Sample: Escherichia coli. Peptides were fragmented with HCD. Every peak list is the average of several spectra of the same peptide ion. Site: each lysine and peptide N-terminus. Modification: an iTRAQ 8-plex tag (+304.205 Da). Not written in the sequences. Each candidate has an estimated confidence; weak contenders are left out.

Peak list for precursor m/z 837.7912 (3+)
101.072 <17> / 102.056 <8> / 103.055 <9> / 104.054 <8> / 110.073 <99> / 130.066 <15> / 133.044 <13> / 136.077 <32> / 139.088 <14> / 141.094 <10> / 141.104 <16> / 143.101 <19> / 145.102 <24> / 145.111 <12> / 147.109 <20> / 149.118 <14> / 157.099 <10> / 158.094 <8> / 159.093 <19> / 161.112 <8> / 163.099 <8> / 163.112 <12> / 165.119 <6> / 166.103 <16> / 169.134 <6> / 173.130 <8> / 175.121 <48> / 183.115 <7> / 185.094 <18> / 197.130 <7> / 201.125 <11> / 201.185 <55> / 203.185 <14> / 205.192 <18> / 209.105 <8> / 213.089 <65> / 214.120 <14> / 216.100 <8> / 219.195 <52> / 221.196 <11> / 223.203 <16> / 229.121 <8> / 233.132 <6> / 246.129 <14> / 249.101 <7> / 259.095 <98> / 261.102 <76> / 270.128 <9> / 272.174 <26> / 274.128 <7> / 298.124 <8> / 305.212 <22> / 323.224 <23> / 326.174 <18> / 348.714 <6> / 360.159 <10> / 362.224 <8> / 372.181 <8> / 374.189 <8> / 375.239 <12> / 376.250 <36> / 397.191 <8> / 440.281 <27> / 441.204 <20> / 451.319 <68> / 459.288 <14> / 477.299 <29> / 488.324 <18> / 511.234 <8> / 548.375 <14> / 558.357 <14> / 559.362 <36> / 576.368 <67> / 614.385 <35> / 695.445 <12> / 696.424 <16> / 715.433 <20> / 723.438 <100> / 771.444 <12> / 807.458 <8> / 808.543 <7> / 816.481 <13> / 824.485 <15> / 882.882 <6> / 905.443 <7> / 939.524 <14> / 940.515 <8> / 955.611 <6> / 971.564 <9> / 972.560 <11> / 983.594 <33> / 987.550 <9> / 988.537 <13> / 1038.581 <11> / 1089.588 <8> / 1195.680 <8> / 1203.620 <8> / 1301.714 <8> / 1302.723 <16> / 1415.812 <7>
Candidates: {"ATVFIFPDLNTGN(deam)TTYK": "85%", "ATVFIFPDLN(deam)TGNTTYK": "10%"}
The site of the modification is ambiguous.
PTMs: deamidation on N13; Formula: C102[13C]14H179N25[15N]2O34; Bond coverage: 13 of 16; Protein match: Phosphate acetyltransferase (pta, P0A9M8); Protein's organism: Escherichia coli; Stretches of unproven order: I5-F6, P7-D8, G12-N13
Fragment assignments under the best match:
- immonium Y, 136.077
- cleaved tag, 305.212
- PDL internal, 326.174
- FPD internal, 360.159
- b1, 376.250
- y1, 451.319
- b2-H2O, 459.288
- b2, 477.299
- a3, 548.375
- b3-H2O, 558.357
- b3, 576.368
- y2, 614.385
- a4, 695.445
- y3, 715.433
- b4, 723.438
- y4, 816.481
- a6, 955.611
- b6, 983.594
- y6, 988.537
- y7, 1089.588
- b8, 1195.680
- y8, 1203.620